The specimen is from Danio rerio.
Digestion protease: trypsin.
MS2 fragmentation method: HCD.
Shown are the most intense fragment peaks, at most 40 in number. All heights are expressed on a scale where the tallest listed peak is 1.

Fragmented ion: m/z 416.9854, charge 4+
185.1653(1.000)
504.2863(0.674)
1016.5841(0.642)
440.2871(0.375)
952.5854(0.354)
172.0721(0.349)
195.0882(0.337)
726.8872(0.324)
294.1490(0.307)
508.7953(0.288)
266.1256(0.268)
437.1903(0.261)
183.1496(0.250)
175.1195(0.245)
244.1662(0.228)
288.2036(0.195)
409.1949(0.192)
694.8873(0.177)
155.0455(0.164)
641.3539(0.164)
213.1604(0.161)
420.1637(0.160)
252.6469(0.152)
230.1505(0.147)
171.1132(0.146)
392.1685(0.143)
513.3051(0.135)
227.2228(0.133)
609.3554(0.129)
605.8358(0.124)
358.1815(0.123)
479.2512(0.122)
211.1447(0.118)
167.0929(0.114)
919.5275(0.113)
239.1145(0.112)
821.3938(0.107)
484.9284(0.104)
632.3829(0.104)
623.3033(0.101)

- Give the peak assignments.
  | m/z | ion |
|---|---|
| 294.1490 | y2 |
| 504.2863 | y4 |
| 252.6469 | y4++ |
| 632.3829 | y5 |
| 919.5275 | y8 |
| 1016.5841 | y9 |
| 508.7953 | y9++ |
| 605.8358 | y11++ |
| 641.3539 | y12++ |
| 726.8872 | y14++ |
| 484.9284 | y14+++ |
| 213.1604 | b2 |
| 230.1505 | y2-CH4SO |
| 440.2871 | y4-CH4SO |
| 952.5854 | y9-CH4SO |
| 609.3554 | y12-CH4SO++ |
| 694.8873 | y14-CH4SO++ |
| 185.1653 | a2 |
| 167.0929 | GH-CO internal |
| 171.1132 | LG internal |
| 172.0721 | GN internal |
| 183.1496 | PI-CO internal |
| 195.0882 | GH internal |
| 211.1447 | PI internal |
| 266.1256 | AGH internal |
| 358.1815 | PIM[Oxidation] internal |
| 513.3051 | PSSLK internal |

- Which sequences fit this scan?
    VLGNAGHPSSLKPIM[Oxidation]K: secure, 99%

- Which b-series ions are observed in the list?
  b2.

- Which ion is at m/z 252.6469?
  m/z: 252.6469 | Ion: y4++ | Description: the last 4 residues (PIMK), charge 2+